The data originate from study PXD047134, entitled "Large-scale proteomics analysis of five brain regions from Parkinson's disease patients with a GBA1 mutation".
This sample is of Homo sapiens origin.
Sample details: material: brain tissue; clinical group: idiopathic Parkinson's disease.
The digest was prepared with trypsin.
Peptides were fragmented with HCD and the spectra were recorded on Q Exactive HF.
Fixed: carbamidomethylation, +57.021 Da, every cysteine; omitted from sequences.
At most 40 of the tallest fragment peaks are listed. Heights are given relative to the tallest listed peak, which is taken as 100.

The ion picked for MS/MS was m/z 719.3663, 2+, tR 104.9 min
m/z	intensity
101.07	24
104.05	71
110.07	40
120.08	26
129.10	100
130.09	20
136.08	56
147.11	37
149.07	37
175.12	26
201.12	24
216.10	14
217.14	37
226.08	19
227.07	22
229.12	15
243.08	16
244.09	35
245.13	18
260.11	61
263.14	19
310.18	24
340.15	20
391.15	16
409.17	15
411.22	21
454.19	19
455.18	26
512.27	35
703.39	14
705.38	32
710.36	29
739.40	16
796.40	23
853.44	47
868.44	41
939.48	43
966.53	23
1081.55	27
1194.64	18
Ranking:
1. QDLDINNITTYK, very high
Molecular formula: C62H100N16O23 | Mass error: +2.3 ppm | Explained intensity: 56% | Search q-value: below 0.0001 | Protein match: Calbindin (CALB1, P05937) | Residues: 224-235 | Observed mass: 1436.718 Da
Fragment matches: a1 101.07 | y1-H2O 129.10 | y1-NH3 130.09 | imm(Y) 136.08 | y1 147.11 | internal DL-CO 201.12 | a2 216.10 | b2-H2O 226.08 | b2-NH3 227.07 | internal DL 229.12 | b2 244.09 | y2 310.18 | b3-NH3 340.15 | y3 411.22 | b4-H2O 454.19 | b4-NH3 455.18 | y4 512.27 | p-H2O 2+ 710.36 | y6 739.40 | y7 853.44 | y8 966.53 | y9 1081.55 | y10 1194.64